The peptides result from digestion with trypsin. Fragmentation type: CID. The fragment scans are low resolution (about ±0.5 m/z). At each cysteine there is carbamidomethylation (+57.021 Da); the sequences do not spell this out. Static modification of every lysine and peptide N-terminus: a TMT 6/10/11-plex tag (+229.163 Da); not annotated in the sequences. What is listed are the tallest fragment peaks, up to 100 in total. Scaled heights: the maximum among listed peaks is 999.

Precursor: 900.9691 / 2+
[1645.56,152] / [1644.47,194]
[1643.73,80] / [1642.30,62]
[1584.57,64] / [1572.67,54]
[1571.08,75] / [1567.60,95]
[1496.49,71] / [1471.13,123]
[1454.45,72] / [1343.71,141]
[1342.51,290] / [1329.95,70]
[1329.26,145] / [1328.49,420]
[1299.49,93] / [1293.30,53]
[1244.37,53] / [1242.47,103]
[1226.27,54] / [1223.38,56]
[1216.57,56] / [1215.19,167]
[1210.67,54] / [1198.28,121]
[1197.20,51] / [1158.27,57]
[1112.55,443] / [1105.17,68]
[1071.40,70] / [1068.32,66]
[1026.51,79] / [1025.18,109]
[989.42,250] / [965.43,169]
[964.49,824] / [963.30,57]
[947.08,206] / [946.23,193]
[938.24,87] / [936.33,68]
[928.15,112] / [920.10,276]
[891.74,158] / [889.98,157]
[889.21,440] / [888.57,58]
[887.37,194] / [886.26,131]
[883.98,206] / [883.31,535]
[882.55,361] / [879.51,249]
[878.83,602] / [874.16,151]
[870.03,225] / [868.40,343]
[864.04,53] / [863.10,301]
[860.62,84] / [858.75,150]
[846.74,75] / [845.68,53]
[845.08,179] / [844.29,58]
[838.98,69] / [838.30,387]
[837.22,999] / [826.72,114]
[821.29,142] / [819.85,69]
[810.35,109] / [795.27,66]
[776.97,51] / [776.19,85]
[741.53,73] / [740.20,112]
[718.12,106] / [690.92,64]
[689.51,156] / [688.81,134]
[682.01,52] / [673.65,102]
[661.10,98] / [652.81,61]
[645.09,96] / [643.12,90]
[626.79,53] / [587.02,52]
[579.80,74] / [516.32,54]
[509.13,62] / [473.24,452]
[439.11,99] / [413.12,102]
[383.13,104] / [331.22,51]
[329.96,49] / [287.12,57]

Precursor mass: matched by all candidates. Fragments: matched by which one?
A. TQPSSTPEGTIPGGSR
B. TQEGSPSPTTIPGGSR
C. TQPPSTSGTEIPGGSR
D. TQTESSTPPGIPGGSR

D (TQTESSTPPGIPGGSR). b and y ions matched to peaks: 11 for A, 7 for B, 8 for C and 17 for D.

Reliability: 99%
Fragment assignments: y5 473.24, y7 643.12, y8 740.20, y9 837.22, y10 938.24, y11 1025.18, y12 1112.55, y14 1342.51, b1 331.22, b5 776.19, b6 863.10, b7 964.49, b9 1158.27, b11 1328.49, y13-H2O 1223.38, b6-H2O 845.08, b7-H2O 946.23, b10-NH3 1198.28, a4 661.10, a7 936.33, p-H2O(2+) 891.74, y9 isotope 838.30, b6 isotope 864.04, b7 isotope 965.43, y14 isotope 1343.71